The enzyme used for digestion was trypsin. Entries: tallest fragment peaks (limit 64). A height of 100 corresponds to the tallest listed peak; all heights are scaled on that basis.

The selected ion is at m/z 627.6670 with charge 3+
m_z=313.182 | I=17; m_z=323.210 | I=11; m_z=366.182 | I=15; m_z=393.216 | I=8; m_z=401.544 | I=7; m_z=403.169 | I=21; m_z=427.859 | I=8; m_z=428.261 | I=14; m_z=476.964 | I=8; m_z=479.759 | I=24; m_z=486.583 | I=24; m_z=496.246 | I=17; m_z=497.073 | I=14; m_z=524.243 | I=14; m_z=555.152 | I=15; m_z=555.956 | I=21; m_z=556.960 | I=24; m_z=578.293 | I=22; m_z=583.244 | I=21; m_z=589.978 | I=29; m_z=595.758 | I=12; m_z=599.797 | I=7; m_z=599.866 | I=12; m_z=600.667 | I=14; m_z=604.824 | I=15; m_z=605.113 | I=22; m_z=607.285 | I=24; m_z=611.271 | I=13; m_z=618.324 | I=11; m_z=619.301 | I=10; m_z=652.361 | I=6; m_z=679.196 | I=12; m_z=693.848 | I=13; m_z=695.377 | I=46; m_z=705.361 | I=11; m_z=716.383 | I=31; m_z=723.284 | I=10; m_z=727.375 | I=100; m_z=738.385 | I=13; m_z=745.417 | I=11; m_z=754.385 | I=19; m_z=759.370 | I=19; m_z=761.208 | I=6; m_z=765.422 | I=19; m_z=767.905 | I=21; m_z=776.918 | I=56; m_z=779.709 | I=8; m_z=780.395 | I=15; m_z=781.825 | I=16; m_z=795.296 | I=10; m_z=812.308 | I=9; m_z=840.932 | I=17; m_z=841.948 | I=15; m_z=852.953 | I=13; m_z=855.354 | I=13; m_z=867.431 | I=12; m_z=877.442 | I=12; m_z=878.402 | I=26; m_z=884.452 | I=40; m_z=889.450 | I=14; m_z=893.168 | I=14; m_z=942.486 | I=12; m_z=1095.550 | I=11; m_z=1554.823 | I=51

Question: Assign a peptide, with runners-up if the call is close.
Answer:
- LSQVSGTLHDKPQPVM[Oxidation]K, secure, 99%

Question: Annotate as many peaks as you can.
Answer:
393.216,y3
479.759,y8^2+
604.824,y10^2+
618.324,y5
695.377,y13-CH4SO^2+
727.375,y13^2+
767.905,y14-H2O^2+
840.932,y15^2+
884.452,y16^2+
1095.550,y9

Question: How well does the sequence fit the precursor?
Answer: Calc. m/z 627.6681, error -1.8 ppm.

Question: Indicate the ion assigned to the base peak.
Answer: That's y13^2+ at m/z 727.375, in other words the last 13 residues (SGTLHDKPQPVMK), charge 2+.